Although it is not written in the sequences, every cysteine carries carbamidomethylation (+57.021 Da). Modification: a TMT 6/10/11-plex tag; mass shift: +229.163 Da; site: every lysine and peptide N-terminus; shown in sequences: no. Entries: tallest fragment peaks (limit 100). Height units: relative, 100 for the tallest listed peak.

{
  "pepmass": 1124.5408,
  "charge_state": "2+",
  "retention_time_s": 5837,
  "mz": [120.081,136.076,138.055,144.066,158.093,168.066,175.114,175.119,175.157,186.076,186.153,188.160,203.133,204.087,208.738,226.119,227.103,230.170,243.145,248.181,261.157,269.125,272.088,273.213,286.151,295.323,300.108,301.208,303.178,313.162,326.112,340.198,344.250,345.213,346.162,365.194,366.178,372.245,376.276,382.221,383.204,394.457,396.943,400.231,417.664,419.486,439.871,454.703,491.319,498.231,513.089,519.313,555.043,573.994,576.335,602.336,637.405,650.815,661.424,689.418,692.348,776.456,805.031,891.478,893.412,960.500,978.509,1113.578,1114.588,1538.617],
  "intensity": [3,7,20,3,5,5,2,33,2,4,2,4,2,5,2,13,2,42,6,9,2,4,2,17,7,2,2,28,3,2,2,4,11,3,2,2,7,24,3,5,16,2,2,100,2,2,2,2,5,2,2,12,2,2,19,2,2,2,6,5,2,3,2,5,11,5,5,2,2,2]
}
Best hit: AAFGISDSYVDGSSFDPQR [0.99]
Chemical formula: C96[13C]4H147N24[15N]O34
Explained intensity: 74%
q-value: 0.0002
From protein: Serine/arginine repetitive matrix protein 2 (Srrm2, Q8BTI8)
Location: 137-155
Organism: Mus musculus
Precursor neutral mass: 2247.067 Da
Fragment annotation: immonium F (120.081) | immonium Y (136.076) | y(1)-NH3 (158.093) | y(1) (175.119) | PQ internal (226.119) | cleaved tag (230.170) | a(1) (273.213) | y(2)-NH3 (286.151) | b(1) (301.208) | y(2) (303.178) | a(2) (344.250) | b(2) (372.245) | y(3)-H2O (382.221) | y(3)-NH3 (383.204) | y(3) (400.231) | a(3) (491.319) | y(4)-NH3 (498.231) | b(3) (519.313) | b(4) (576.335) | a(5) (661.424) | b(5) (689.418) | b(6) (776.456) | b(7) (891.478) | y(8) (893.412) | b(8)-H2O (960.500) | b(8) (978.509)

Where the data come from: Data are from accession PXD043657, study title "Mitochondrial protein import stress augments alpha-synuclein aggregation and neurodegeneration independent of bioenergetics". The material is from Mus musculus. Conditions of this sample: material: spinal cord, Triton X-100 insoluble fraction; extract: 0.5% Triton X-100 insoluble fraction. Digestion protease: trypsin. Data acquired on Orbitrap Fusion Lumos.